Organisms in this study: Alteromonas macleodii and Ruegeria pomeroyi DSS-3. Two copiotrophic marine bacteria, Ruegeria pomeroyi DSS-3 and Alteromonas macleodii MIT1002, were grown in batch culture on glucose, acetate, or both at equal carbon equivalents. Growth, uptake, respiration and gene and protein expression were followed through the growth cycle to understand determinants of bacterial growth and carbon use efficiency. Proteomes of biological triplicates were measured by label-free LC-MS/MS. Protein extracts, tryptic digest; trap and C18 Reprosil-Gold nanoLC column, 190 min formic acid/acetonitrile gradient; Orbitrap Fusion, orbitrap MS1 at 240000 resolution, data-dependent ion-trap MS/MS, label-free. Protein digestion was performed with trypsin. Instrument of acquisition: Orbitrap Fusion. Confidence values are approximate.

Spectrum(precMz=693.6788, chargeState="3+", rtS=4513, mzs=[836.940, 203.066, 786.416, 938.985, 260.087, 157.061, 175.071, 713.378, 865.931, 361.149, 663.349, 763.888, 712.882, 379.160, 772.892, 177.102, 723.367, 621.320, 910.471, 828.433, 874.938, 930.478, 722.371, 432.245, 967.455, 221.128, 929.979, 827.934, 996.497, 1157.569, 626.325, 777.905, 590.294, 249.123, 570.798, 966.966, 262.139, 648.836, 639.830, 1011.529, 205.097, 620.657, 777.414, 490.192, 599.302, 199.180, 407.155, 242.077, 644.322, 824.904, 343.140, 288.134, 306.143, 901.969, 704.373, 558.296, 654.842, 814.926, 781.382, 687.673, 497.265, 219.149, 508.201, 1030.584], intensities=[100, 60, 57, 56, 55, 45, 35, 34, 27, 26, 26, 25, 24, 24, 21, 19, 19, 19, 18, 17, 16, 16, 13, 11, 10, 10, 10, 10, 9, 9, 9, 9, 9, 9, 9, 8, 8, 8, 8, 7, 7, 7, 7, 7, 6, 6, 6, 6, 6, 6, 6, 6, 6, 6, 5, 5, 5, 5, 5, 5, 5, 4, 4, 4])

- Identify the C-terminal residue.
  K = lysine.

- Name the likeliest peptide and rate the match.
  SDGFTFVGTRPNRPDGLDK
Confidence: secure

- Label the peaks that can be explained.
  262.139: y(2)
432.245: y(4)
644.322: y(6)
1011.529: y(9)
663.349: y(12)++
712.882: y(13)++
786.416: y(14)++
836.940: y(15)++
910.471: y(16)++
938.985: y(17)++
626.325: y(17)+++
996.497: y(18)++
203.066: b(2)
260.087: b(3)
407.155: b(4)
508.201: b(5)
966.966: b(18)++
704.373: y(13)-NH3++
777.414: y(14)-H2O++
777.905: y(14)-NH3++
827.934: y(15)-H2O++
828.433: y(15)-NH3++
901.969: y(16)-NH3++
929.979: y(17)-H2O++
930.478: y(17)-NH3++
242.077: b(3)-H2O
490.192: b(5)-H2O
175.071: a(2)
379.160: a(4)
687.673: precursor-H2O+++
177.102: int GF-CO
205.097: int GF
221.128: int FT-CO
249.123: int FT
288.134: int GFT-H2O
306.143: int GFT
713.378: y(13)++ iso1